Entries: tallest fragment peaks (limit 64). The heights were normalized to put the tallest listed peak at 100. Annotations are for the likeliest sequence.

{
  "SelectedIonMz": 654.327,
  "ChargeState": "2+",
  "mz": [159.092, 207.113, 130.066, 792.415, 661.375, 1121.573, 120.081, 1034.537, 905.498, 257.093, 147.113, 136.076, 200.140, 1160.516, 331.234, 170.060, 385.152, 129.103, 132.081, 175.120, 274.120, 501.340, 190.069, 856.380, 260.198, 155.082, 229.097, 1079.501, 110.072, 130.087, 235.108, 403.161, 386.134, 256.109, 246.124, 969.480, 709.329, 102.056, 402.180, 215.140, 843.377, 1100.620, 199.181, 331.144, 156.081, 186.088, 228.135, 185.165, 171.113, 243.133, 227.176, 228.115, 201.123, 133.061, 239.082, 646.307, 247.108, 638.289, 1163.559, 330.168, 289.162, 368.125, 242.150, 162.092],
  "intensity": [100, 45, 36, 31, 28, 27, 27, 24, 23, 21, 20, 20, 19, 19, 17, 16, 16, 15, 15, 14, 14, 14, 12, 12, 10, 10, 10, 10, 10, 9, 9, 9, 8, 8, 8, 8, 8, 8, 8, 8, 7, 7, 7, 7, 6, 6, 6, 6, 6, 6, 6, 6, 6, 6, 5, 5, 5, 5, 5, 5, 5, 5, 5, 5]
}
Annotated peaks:
  147.113 y1
  260.198 y2
  331.234 y3
  501.340 y5
  661.375 y6
  792.415 y7
  905.498 y8
  1034.537 y9
  1121.573 y10
  274.120 b2
  403.161 b3
  129.103 y1-18
  130.087 y1-17
  256.109 b2-18
  385.152 b3-18
  246.124 a2
  171.113 int. GL
  215.140 int. EL-28
  242.150 int. GLA
  243.133 int. EL
  330.168 int. SEL
  331.144 int. C[Carbamidomethyl]GL
  402.180 int. C[Carbamidomethyl]GLA
  102.056 imm(E)
  159.092 imm(W)
ID: WSELMC[Carbamidomethyl]GLALK
Conf.: high
PTMs: carbamidomethylation on C6 | Monoisotopic mass: 1306.6414 Da | Matched intensity: 49% | Bond coverage: 9 of 10 | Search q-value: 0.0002 | Protein's organism: Sordaria macrospora | Measured neutral mass: 1306.639 Da

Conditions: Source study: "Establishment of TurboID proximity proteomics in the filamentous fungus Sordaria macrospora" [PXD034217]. Sampled organism(s): Sordaria macrospora. The sample: material: mycelium; medium: Sordaria Westergaard's medium with 50 nM biotin and 40 mg/L arginine; time: 4 days growth; treatment: biotin boost 10 µM, 30 min; extract: biotin affinity purification (Strep-Tactin). Proteolysis: trypsin. Which instrument? Q Exactive HF. Peaks come from MaxQuant's processed lists, in which most multiply charged fragments are given as 1+.